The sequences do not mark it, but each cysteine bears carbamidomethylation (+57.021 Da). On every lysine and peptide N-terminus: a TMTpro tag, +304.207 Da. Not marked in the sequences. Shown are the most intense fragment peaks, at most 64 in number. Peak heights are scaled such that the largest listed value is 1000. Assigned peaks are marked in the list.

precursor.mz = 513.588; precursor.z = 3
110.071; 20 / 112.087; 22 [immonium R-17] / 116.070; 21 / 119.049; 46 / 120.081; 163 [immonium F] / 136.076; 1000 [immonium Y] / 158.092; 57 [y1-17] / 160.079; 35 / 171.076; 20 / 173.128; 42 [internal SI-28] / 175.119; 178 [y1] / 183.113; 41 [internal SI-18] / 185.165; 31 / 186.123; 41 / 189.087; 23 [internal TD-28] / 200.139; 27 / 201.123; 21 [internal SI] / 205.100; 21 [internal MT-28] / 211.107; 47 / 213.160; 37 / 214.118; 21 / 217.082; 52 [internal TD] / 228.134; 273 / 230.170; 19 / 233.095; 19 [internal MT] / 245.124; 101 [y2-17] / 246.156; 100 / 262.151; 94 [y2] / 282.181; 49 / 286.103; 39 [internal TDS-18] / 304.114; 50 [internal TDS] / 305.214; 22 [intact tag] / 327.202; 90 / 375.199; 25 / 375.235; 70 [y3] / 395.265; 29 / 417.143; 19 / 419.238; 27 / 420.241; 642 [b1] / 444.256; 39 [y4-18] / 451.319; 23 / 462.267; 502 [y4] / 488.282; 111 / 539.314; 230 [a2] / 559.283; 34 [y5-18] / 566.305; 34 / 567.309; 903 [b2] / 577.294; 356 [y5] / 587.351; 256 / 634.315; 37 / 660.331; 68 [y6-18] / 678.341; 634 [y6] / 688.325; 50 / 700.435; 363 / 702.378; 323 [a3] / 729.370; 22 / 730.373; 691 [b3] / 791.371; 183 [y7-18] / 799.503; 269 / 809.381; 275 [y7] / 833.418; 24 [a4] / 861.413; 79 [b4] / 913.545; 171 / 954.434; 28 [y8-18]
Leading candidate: DFYMTDSISR (0.99)
Modified residues: only the fixed ones
Matched intensity: 75%
From protein: NADH-ubiquinone oxidoreductase 75 kDa subunit, mitochondrial (Ndufs1, Q66HF1)
Location: 693-702
Organism: Rattus norvegicus

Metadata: Taxonomy: Rattus norvegicus. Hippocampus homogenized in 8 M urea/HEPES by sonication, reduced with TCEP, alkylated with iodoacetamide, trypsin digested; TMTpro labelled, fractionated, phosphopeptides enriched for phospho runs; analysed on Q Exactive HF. Experimental condition: material: hippocampus; time: young adult (8 weeks old at start); tmt mix: ethanol gavage and water gavage rats; fraction: 21. Digestion enzyme: trypsin. Instrument | Q Exactive HF.